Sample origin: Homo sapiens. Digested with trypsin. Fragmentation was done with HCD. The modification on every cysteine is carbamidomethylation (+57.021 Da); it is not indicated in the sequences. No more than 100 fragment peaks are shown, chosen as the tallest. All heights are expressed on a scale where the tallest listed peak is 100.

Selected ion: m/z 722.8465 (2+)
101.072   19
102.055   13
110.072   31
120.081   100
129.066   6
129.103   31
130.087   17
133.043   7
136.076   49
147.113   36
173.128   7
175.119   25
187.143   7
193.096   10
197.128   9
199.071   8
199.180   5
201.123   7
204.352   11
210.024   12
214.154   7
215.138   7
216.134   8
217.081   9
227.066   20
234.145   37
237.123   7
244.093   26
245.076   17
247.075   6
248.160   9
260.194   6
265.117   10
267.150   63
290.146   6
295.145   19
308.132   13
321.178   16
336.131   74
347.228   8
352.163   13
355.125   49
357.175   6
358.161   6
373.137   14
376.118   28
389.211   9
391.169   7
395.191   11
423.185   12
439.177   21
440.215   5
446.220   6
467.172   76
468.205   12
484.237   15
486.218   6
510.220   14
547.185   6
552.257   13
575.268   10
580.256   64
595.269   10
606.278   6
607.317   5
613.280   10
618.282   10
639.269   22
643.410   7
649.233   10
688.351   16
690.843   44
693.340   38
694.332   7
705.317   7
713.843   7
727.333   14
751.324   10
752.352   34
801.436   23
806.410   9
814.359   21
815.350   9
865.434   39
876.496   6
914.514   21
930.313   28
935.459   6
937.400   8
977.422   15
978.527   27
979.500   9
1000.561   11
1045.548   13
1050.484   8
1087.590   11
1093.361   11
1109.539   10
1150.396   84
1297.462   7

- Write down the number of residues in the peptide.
  The peptide is 12 residues long.

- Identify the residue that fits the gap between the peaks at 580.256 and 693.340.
  Here the gap is 113.084, a match for leucine or isoleucine (L/I) with its residue mass of 113.084.

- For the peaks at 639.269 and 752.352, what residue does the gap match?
  For a gap of 113.083, the match is leucine or isoleucine (L/I), with residue mass 113.084.

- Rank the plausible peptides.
  [Gln->pyro-Glu]-QSHMLLIEDM[Oxidation]TK, 0.99

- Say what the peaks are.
  - imm Q, 101.07
- imm E, 102.06
- imm H, 110.07
- y1-H2O, 129.10
- y1-NH3, 130.09
- y1, 147.11
- b2, 199.07
- y2, 248.16
- a3, 308.13
- b3, 336.13
- int(IED), 358.16
- y3, 395.19
- a4, 439.18
- b4, 467.17
- y4, 510.22
- a5, 552.26
- y5-CH4SO, 575.27
- b5, 580.26
- y5, 639.27
- y6-CH4SO, 688.35
- precursor-CH4SO^2+, 690.84
- b6, 693.34
- precursor-H2O^2+, 713.84
- y6, 752.35
- y7-CH4SO, 801.44
- b7, 806.41
- y7, 865.43
- y8-CH4SO, 914.51
- b8, 935.46
- y8, 978.53
- b9, 1050.48
- y9, 1109.54